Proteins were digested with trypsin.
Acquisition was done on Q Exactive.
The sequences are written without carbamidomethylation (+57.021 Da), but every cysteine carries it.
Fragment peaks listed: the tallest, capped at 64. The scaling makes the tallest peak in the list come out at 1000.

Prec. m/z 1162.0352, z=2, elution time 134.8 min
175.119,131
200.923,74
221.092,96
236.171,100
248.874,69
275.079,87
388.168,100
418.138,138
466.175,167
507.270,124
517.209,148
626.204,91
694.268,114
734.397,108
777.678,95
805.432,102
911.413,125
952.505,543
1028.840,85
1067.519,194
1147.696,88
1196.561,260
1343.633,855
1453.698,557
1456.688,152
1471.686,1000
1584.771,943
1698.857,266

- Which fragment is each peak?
  175.12 = y1+ | 507.27 = y4+ | 734.40 = y6+ | 805.43 = y7+ | 952.51 = y8+ | 1067.52 = y9+ | 1196.56 = y10+ | 1343.63 = y11+ | 1471.69 = y12+ | 1584.77 = y13+ | 221.09 = b2+ | 466.18 = b4+ | 626.20 = b5+ | 1453.70 = y12-H2O+ | 275.08 = internal-NC

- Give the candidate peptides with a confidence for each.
  YGMNCLIQFEDFANLNAFR
Posterior probability: 99%
Next best: n/a